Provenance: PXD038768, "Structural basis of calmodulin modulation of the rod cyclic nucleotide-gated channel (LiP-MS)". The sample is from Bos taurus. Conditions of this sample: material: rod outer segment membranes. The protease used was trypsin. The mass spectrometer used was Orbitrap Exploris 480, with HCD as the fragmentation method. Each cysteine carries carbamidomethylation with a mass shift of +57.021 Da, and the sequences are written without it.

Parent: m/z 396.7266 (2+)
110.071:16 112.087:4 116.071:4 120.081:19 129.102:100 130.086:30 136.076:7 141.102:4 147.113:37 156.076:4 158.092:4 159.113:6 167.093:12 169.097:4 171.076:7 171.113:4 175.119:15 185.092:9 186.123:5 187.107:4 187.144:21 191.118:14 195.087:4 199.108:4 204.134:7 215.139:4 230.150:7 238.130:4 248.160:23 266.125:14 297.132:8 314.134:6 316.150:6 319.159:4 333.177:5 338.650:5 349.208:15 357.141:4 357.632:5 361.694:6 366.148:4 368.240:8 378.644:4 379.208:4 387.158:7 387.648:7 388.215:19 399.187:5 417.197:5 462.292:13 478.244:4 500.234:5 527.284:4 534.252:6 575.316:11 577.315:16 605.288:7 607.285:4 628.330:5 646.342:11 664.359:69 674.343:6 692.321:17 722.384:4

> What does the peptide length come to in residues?
Length: 7 residues.

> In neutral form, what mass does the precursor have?
First m/z − 1.00728, then × 2: 791.439 Da.

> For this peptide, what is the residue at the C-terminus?
Lysine, K.

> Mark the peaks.
147.113: y1 | 248.160: y2 | 349.208: y3 | 462.292: y4 | 577.315: y5 | 646.342: b6 | 129.102: y1-H2O | 130.086: y1-NH3 | 230.150: y2-H2O | 199.108: b2-NH3 | 314.134: b3-NH3 | 527.284: b5-H2O | 628.330: b6-H2O | 388.215: precursor-NH3++ | 316.150: int. SDL | 417.197: int. SDLT

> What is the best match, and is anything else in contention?
KSDLTTK - firm

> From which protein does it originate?
Ras-related protein Rab-1B (RAB1B, Q2HJH2), residues 122 to 128; it is shared, with other genes numbering 1.